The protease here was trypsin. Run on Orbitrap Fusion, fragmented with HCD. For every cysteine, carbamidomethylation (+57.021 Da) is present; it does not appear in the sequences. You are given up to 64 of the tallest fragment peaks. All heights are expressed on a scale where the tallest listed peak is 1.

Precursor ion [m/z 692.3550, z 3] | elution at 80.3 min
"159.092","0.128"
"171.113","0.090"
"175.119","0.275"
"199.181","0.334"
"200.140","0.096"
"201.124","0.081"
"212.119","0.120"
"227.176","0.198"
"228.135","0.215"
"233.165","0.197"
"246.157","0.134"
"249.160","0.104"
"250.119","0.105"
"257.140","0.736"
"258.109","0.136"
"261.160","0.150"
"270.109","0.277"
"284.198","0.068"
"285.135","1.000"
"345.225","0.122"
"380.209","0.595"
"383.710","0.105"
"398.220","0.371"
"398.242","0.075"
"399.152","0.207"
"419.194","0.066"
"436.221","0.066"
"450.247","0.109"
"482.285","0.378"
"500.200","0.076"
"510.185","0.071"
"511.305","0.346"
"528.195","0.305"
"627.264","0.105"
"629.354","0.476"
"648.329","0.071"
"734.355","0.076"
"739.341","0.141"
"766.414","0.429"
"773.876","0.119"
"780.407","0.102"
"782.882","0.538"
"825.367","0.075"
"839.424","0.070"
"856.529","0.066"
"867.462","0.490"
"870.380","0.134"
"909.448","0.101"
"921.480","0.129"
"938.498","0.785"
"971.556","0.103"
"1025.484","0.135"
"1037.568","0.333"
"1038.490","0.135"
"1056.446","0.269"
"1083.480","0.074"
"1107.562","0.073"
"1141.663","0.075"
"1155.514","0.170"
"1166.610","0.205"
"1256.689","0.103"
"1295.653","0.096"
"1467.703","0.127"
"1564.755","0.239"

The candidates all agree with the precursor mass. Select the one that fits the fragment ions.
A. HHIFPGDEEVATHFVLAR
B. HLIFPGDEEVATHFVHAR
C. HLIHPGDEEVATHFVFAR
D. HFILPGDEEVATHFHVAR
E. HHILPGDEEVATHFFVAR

Candidate D, HFILPGDEEVATHFHVAR. For the b and y ions, the match counts are 2 for A, 20 for B, 2 for C, 24 for D and 3 for E.

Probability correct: 99%
Explained peaks: 175.119 y1, 246.157 y2, 345.225 y3, 482.285 y4, 629.354 y5, 766.414 y6, 383.710 y6²⁺, 867.462 y7, 938.498 y8, 1037.568 y9, 1166.610 y10, 1295.653 y11, 648.329 y11²⁺, 1467.703 y13, 734.355 y13²⁺, 1564.755 y14, 782.882 y14²⁺, 839.424 y15²⁺, 285.135 b2, 398.220 b3, 511.305 b4, 780.407 b7, 909.448 b8, 1038.490 b9, 921.480 y8-NH3, 773.876 y14-H2O²⁺, 380.209 b3-H2O, 257.140 a2, 171.113 VA internal, 199.181 IL-CO internal, 227.176 IL internal, 233.165 FI-CO internal, 261.160 FI internal, 270.109 PGD internal, 399.152 PGDE internal, 528.195 PGDEE internal, 627.264 PGDEEV internal